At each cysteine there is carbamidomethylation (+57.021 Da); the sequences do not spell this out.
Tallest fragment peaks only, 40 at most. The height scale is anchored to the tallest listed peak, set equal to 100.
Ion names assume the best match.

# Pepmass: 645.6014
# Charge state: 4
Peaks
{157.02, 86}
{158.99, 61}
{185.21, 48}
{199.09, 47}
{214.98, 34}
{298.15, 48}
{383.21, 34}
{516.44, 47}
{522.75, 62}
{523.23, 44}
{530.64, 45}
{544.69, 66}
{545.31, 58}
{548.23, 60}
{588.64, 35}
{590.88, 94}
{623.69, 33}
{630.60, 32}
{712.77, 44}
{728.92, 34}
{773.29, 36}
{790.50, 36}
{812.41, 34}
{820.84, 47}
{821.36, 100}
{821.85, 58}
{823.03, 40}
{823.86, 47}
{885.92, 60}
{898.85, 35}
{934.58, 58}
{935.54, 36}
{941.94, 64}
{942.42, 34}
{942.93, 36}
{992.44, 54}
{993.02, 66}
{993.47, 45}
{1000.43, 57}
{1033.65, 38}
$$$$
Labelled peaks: {"y5": 516.44, "y9": 934.58, "y10": 1033.65, "y15^2": 790.50, "y17^2": 898.85, "y18^2": 941.94, "b9": 1000.43, "b15^2": 823.86, "y9 isotope": 935.54}
Assignment: RAILNESSEFVGDKVAYALAQGLK
Confidence in the match: very likely, 90%
Modifications: none; Calculated mass: 2578.3755 Da; Precursor mass error: +0.4 ppm; Bonds covered: 6 of 23; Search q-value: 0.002; Measured neutral mass: 2578.376 Da; Order not fixed by the main ion series: R1-E6, S8-E9, F10-K14, A16-L19, A20-K24

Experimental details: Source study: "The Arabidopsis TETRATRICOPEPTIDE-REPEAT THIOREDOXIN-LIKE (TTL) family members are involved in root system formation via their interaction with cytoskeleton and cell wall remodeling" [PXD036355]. The analysed material came from Arabidopsis thaliana. Recorded for this sample: material: seedlings (2-week-old); extract: anti-GFP immunoprecipitate. Proteins were proteolysed with trypsin. The measurements were made on Orbitrap Fusion. Fragment m/z values are accurate only to about 0.5.